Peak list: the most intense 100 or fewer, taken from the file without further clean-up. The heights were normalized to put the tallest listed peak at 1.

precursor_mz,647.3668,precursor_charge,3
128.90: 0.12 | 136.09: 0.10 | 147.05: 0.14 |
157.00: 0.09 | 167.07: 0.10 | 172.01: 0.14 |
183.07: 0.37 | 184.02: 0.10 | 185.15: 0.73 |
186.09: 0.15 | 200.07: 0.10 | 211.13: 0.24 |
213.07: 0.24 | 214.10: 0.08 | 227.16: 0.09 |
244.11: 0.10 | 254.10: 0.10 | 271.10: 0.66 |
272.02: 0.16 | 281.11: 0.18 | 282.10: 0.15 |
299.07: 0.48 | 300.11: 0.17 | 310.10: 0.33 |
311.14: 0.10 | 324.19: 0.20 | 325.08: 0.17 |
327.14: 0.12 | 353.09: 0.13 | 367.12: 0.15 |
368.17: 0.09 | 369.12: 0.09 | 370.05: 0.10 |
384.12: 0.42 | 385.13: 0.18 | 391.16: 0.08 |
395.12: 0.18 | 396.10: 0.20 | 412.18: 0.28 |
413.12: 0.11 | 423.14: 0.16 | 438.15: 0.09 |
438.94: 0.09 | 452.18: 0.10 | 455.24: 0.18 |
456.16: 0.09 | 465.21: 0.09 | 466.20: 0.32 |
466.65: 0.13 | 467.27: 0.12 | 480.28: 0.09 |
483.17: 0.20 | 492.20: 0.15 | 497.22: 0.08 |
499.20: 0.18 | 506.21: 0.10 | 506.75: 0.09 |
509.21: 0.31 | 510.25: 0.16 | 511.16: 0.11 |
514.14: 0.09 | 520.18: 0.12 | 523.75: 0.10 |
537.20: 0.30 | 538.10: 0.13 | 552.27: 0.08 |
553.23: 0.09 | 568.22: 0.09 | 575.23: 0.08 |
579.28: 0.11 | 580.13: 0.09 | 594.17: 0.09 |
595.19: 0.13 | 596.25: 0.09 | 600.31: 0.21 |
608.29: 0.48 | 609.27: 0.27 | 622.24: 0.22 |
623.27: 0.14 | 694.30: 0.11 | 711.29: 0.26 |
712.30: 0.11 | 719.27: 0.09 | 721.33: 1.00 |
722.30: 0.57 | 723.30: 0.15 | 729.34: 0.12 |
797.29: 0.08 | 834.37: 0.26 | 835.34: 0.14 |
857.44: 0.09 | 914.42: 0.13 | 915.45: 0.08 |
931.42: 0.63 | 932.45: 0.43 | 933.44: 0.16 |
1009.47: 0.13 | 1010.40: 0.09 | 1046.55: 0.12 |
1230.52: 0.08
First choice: LVNGVLDPSNPILANIYK
Estimated probability: 99%
Formula: C89H146N22O26
Calculated mass: 1939.0779 Da
From protein: 3-dehydroquinate synthase (Tery_2977, Q110D9)
Position in protein: 69-86
Protein's organism: Trichodesmium erythraeum
Observed mass: 1939.079 Da
What each peak is:
mz,ion
136.09,Y immonium
147.05,y1
185.15,a2
213.07,b2
299.07,a3
310.10,y2
327.14,b3
367.12,b4-NH3
384.12,b4
423.14,y3
455.24,a5
465.21,b5-H2O
466.20,y8 2+ or b5-NH3
483.17,b5
520.18,y4-NH3
523.75,y9 2+
537.20,y4
538.10,y4 iso1
579.28,b6-NH3
608.29,y5
694.30,b7-NH3
711.29,b7
712.30,b7 iso1
721.33,y6
722.30,y6 iso1
729.34,y13 2+
834.37,y7
835.34,y7 iso1
914.42,y8-NH3 or y17 2+
931.42,y8
932.45,y8 iso1
1009.47,b10
1010.40,b10 iso1

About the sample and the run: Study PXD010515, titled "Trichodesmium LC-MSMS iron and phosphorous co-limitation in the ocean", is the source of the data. The sample was obtained from Trichodesmium erythraeum IMS101. Experimental condition: strain: IMS101. Peptides were produced with trypsin as the protease. MS used: Orbitrap Fusion. MS2 resolution: low (0.5 m/z tolerance).